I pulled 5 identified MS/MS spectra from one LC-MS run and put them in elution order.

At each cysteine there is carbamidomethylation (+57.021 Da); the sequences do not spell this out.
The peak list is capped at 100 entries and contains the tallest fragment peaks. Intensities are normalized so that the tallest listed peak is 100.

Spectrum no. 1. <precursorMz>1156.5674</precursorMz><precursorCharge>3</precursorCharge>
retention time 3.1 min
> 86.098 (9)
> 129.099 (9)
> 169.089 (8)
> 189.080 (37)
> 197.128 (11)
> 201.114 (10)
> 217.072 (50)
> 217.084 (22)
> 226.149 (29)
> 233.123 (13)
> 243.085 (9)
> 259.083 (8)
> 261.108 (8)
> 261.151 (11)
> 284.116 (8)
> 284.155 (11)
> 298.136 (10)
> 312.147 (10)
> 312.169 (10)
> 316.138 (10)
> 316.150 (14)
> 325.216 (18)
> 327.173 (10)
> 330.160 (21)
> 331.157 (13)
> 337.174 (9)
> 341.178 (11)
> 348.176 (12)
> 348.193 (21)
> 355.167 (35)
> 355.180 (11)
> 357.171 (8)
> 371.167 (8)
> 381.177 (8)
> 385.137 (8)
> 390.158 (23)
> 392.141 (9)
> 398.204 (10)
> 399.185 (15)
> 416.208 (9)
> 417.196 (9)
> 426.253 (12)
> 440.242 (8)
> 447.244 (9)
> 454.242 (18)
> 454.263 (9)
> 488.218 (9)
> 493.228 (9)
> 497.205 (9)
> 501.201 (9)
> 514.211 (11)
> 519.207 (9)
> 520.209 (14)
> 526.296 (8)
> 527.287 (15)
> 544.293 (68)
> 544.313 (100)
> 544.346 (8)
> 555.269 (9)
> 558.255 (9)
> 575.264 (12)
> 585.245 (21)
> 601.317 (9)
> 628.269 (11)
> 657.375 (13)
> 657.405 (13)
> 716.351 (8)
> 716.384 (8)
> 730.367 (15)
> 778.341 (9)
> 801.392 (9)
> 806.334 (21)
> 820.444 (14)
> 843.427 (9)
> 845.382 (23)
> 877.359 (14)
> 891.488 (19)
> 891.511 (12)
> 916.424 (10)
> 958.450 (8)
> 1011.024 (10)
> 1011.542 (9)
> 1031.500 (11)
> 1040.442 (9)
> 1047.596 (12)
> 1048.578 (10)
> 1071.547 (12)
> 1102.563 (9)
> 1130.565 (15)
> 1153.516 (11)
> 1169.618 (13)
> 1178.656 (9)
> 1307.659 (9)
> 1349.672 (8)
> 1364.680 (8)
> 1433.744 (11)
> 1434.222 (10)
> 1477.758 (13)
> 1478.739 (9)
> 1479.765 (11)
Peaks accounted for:
- y2, 261.151
- y3, 348.193
- y4, 447.244
- y5, 544.313
- y6, 657.405
- y7, 820.444
- y8, 891.488
- y10, 1047.596
- y11, 1178.656
- y12, 1307.659
- y18^2, 1011.024
- b2, 217.084
- b3, 330.160
- b4, 417.196
- y1-H2O, 129.099
- y3-NH3, 331.157
- y5-H2O, 526.296
- y5-NH3, 527.287
- b3-H2O, 312.147
- b4-H2O, 399.185
- b5-H2O, 514.211
- b6-H2O, 585.245
- a2, 189.080
- int. PVS, 284.155
- int. LSD-H2O, 298.136
- int. LSD, 316.150
- int. DPK, 341.178
- int. PAW, 355.180
- int. PYE, 390.158
- int. FED, 392.141
- int. PVSN, 398.204
- int. DPKV, 440.242
- int. PAWV, 454.242
- int. PYEE, 519.207
- int. PAWVF, 601.317
- immonium L/I, 86.098
- y18^2+i, 1011.542
Suggested sequence: SELSDAPAWVFEDPKVPYEEMGVAYIPVSNK
Confidence in the match: fairly confident, 90%
Matched intensity: 42%

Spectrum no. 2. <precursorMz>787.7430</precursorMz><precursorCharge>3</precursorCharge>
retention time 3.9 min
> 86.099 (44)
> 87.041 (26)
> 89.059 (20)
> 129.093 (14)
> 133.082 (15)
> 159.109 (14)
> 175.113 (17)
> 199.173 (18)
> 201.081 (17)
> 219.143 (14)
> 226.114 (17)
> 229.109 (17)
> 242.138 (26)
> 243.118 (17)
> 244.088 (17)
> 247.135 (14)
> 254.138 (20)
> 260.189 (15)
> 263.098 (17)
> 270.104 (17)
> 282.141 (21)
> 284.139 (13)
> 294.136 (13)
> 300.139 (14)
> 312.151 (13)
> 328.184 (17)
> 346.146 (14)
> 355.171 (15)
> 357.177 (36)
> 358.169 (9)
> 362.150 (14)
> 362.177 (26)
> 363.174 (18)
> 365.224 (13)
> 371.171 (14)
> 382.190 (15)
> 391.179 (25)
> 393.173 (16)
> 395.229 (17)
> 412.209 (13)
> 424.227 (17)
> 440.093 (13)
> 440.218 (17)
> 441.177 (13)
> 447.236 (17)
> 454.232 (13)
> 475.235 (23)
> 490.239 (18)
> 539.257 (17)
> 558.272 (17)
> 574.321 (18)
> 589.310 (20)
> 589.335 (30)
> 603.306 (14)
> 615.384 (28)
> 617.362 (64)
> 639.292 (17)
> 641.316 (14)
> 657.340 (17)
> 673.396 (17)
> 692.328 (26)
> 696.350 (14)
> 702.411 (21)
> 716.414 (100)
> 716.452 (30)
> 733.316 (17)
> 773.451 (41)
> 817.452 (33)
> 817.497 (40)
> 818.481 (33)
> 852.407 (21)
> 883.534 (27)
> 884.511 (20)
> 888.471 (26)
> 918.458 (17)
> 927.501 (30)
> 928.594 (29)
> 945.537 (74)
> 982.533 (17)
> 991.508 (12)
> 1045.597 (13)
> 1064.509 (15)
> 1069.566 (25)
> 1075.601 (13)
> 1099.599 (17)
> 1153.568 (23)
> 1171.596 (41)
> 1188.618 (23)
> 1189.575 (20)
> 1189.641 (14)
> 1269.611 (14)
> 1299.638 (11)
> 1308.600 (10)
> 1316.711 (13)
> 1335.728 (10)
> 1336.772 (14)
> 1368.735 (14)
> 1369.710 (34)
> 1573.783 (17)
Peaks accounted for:
- y1, 175.113
- y5, 617.362
- y7, 817.497
- y8, 945.537
- y10, 1188.618
- y11, 1316.711
- b2, 247.135
- b3, 362.177
- b5, 603.306
- b6, 716.414
- b7, 817.452
- b9, 1045.597
- y8-H2O, 927.501
- y10-NH3, 1171.596
- y11-NH3, 1299.638
- y17-H2O^2, 991.508
- b11-H2O, 1269.611
- a2, 219.143
- int. DIQ, 357.177
- immonium L/I, 86.099
- y10+i, 1189.641
Suggested sequence: VFDIQITDLQNEQTVSEILR
Confidence in the match: confident, 99%
Matched intensity: 31%

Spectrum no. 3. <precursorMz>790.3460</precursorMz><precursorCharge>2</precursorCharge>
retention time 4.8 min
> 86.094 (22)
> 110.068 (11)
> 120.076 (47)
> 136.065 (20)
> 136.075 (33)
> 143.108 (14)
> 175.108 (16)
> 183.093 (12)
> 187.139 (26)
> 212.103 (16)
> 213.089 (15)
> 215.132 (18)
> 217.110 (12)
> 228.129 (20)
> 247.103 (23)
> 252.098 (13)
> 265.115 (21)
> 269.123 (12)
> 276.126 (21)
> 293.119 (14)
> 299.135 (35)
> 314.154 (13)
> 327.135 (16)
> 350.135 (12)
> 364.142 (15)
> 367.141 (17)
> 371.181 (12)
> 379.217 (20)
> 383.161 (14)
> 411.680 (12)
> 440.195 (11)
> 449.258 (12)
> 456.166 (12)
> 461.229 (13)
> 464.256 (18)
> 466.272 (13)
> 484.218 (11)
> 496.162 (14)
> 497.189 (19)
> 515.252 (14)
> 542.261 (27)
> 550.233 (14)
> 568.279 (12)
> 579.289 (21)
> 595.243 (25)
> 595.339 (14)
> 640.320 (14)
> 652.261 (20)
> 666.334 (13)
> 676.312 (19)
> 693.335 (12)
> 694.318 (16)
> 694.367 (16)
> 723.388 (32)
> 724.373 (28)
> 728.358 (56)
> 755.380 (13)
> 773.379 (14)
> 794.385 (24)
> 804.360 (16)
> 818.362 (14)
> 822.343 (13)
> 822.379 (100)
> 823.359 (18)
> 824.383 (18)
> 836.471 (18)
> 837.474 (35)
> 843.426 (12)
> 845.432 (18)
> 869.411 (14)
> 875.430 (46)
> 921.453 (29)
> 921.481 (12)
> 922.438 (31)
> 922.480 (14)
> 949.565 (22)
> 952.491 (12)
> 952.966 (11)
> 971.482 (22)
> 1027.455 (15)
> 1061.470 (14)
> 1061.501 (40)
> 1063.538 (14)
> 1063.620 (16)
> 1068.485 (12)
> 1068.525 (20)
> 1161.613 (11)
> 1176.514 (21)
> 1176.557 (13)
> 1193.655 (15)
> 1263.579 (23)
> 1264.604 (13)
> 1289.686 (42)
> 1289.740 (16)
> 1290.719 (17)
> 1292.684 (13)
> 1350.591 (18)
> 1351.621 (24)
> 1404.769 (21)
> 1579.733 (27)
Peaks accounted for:
- y3, 379.217
- y4, 542.261
- y5, 728.358
- y6, 875.430
- y7, 1061.501
- y8, 1176.514
- y9, 1263.579
- y10, 1350.591
- b3-H2O, 212.103
- b4-H2O, 299.135
- immonium Y, 136.075
Suggested sequence: ASASSDWFWYFGR
Confidence in the match: confident, 99%
Matched intensity: 17%

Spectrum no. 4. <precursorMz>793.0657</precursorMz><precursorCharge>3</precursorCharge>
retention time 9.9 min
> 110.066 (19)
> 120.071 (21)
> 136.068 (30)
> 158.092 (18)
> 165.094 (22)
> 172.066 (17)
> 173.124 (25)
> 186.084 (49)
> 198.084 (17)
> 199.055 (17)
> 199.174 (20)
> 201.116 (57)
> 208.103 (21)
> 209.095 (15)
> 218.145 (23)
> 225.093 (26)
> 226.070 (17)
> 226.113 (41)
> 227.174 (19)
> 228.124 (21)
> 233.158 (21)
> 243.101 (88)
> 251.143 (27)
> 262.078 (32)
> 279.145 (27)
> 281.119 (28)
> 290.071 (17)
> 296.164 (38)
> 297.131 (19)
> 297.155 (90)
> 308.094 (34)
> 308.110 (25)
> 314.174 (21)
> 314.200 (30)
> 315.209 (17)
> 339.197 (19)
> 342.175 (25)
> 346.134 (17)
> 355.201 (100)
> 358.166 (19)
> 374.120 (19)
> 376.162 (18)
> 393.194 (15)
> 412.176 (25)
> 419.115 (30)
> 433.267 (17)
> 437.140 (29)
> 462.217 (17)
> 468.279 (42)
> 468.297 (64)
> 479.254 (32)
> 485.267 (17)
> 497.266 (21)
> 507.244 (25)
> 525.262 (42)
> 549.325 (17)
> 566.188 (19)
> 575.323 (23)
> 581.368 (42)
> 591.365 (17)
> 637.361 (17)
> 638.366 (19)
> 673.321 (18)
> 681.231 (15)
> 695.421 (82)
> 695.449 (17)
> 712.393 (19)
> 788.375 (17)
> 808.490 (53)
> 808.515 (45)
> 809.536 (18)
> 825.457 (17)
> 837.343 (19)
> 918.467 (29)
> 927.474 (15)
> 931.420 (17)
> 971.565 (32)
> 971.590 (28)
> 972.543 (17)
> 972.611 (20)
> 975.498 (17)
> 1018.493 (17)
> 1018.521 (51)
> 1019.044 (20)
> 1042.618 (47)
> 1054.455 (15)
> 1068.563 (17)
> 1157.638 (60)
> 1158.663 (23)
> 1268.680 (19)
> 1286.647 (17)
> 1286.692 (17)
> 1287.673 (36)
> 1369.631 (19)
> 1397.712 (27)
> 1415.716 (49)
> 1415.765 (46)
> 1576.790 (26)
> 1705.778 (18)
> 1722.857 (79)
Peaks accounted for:
- y2, 218.145
- y3, 355.201
- y4, 468.297
- y5, 581.368
- y6, 695.421
- y7, 808.515
- y8, 971.565
- y9, 1042.618
- y10, 1157.638
- y11, 1286.692
- y12, 1415.716
- y13^2, 788.375
- y14, 1722.857
- y15^2, 918.467
- y17^2, 1018.521
- b2, 186.084
- b3, 243.101
- b4, 342.175
- y2-NH3, 201.116
- y11-H2O, 1268.680
- y12-H2O, 1397.712
- y14-NH3, 1705.778
- b3-H2O, 225.093
- b5-NH3, 412.176
- b6-NH3, 525.262
- b7-H2O, 637.361
- b7-NH3, 638.366
- a2, 158.092
- int. LI, 227.174
- int. FC, 308.110
- int. EED, 374.120
- int. FCEE, 566.188
Suggested sequence: ANGVSLIFCEEDAYLNILHAK
Confidence in the match: confident, 99%
Matched intensity: 44%

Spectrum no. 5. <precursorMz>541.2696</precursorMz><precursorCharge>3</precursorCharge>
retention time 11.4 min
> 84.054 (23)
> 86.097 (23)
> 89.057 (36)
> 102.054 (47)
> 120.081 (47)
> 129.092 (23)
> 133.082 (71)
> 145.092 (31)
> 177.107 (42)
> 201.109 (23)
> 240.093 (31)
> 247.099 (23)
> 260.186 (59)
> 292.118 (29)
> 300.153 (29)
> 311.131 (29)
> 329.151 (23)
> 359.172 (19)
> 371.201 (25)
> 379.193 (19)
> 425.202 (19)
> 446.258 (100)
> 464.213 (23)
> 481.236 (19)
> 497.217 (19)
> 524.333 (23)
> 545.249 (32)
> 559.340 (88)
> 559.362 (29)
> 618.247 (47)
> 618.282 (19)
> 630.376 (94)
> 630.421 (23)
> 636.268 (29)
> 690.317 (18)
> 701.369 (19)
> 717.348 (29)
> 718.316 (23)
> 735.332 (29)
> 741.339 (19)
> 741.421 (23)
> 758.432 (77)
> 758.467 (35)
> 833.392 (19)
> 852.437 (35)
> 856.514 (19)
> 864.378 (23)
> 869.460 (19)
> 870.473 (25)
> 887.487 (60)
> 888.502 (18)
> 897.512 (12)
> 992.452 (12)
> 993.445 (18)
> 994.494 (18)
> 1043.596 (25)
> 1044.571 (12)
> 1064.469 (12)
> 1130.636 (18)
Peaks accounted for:
- y4, 446.258
- y5, 559.340
- y6, 630.376
- y7, 758.432
- y8, 887.487
- y10, 1043.596
- y11, 1130.636
- b7, 636.268
- b8, 735.332
- b9, 864.378
- b10, 992.452
- y7-NH3, 741.421
- y7-NH3^2, 371.201
- y8-H2O, 869.460
- y8-NH3, 870.473
- b7-H2O, 618.247
- b8-H2O, 717.348
- a2, 145.092
- int. LAD, 300.153
- int. EQA-H2O, 311.131
- int. EQA, 329.151
- immonium L/I, 86.097
- immonium E, 102.054
- immonium F, 120.081
- y8+i, 888.502
Suggested sequence: ATGDFSGVEQALADLK
Confidence in the match: confident, 99%
Matched intensity: 53%

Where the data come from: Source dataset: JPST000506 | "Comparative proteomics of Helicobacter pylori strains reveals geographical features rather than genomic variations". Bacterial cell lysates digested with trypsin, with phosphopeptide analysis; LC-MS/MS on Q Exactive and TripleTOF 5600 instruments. The digesting enzyme was trypsin.